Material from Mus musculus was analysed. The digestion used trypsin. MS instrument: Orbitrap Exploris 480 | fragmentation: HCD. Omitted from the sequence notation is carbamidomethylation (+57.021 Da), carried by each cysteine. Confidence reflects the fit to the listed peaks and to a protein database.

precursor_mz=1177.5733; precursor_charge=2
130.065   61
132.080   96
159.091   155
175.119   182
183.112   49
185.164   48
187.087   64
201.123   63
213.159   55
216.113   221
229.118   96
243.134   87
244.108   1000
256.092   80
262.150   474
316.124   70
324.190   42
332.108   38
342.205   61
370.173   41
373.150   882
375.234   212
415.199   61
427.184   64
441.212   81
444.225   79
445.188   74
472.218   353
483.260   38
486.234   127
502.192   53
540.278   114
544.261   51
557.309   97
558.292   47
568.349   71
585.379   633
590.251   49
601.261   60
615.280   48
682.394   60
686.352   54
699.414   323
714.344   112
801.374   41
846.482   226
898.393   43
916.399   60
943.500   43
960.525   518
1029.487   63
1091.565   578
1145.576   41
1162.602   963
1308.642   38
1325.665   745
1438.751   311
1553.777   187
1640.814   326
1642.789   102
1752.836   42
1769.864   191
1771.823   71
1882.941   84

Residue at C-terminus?
The residue is arginine (R).

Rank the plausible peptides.
1. GWEVLESDLYAMNFNPIISR - secure, 99%

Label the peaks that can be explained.
159.091	W immonium
175.119	y1
183.112	internal IS-18
185.164	internal VL-28
201.123	internal IS
213.159	internal VL
216.113	a2
229.118	internal EV
243.134	internal LE
244.108	b2
262.150	y2
324.190	internal EVL-18
332.108	internal ESD
342.205	internal EVL
373.150	b3
375.234	y3
415.199	internal WEV
444.225	a4
472.218	b4
568.349	y5-17
682.394	y6-17
686.352	a6
699.414	y6
714.344	b6
801.374	b7
846.482	y7
898.393	b8-18
916.399	b8
943.500	y8-17
960.525	y8
1029.487	b9
1091.565	y9
1145.576	y10-17
1162.602	y10
1308.642	y11-17
1325.665	y11
1438.751	y12
1553.777	y13
1640.814	y14
1752.836	y15-17
1769.864	y15
1882.941	y16

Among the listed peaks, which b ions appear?
b2, b3, b4, b6, b7, b8 and b9.

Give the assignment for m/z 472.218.
The m/z 472.218 peak is b4, meaning the first 4 residues (GWEV), charge 1+.

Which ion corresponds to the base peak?
m/z 244.108, ion b2, the first 2 residues (GW), charge 1+.

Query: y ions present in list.
y1, y2, y3, y6, y7, y8, y9, y10, y11, y12, y13, y14, y15 and y16.